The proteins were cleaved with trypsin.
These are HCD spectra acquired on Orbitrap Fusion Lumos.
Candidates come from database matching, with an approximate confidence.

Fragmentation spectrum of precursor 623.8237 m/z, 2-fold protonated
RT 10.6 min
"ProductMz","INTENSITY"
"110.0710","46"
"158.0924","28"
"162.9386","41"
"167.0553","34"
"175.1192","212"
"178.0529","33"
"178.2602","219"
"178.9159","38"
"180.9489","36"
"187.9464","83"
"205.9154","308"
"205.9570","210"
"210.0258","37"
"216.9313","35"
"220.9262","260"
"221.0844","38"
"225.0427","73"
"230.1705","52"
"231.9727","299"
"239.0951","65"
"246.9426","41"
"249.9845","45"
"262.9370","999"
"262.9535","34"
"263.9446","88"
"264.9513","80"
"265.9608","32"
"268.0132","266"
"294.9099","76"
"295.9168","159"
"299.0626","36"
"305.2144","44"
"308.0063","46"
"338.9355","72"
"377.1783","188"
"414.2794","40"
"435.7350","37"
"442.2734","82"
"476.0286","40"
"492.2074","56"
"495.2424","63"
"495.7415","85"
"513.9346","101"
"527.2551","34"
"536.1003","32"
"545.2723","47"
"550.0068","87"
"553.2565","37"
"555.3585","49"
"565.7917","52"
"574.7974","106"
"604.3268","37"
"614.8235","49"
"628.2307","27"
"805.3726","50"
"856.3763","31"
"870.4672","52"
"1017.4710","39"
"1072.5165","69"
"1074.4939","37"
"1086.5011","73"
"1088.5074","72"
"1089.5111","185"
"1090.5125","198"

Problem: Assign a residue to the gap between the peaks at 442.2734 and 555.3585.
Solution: The separation is 113.0851, consistent with leucine or isoleucine (L/I) at residue mass 113.0841.

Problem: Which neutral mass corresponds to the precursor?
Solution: Computed: 1245.633 Da. Method: (m/z − 1.00728) × 2.

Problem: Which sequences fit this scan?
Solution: {"[TMTpro]-HIAEDSDR": "98%"}

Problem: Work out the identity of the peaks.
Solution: 175.1192 y1; 377.1783 y3; 492.2074 y4; 805.3726 y7; 442.2734 b1; 555.3585 b2; 870.4672 b5; 435.7350 b5^2; 1072.5165 b7; 158.0924 y1-NH3; 414.2794 a1; 614.8235 p-H2O^2; 110.0710 imm(H); 305.2144 whole tag

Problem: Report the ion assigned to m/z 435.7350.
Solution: The identity of the m/z 435.7350 peak is b5^2: the first 5 residues (HIAED), charge 2+.

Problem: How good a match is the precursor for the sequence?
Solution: The m/z should be 623.8210 in theory, so the error is +4.4 ppm.